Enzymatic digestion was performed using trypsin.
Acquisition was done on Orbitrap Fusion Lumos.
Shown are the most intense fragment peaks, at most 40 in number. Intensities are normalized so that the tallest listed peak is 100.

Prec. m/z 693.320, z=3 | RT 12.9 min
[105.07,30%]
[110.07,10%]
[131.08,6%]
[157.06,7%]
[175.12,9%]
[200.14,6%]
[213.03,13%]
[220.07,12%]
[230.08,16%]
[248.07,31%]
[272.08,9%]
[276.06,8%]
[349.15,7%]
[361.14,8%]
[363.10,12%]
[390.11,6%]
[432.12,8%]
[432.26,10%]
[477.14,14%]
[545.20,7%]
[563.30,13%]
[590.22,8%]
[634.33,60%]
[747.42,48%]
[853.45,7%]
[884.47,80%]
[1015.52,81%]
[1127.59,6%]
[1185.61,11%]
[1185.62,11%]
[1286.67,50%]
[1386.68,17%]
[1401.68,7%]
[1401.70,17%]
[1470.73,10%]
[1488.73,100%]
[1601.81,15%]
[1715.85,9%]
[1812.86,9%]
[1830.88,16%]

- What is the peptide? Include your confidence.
  SC[Carbamidomethyl]DNISDTGIMHLAMGSLR
Confidence in the match: confident

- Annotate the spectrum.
  1488.73: y_14, 1015.52: y_9, 884.47: y_8, 634.33: y_6, 1286.67: y_12, 747.42: y_7, 248.07: b_2, 1401.70: y_13, 230.08: internal DN, 1830.88: y_17, 1601.81: y_15, 477.14: b_4, 563.30: y_5, 363.10: b_3, 220.07: a_2, 1185.62: y_11, 432.26: y_4, 110.07: H immonium, 1470.73: y_14-18, 1715.85: y_16, 1812.86: y_17-18, 175.12: y_1, 590.22: b_5, 361.14: internal SDTG, 276.06: internal C[Carbamidomethyl]D, 390.11: internal C[Carbamidomethyl]DN

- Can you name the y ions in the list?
  y1, y4, y5, y6, y7, y8, y9, y11, y12, y13, y14, y15, y16 and y17.

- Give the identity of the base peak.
  At m/z 1488.73: y_14, corresponding to the last 14 residues (SDTGIMHLAMGSLR), charge 1+.

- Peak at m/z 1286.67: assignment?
  m/z 1286.67 represents y_12, namely the last 12 residues (TGIMHLAMGSLR), charge 1+.

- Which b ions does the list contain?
  b2, b3, b4 and b5.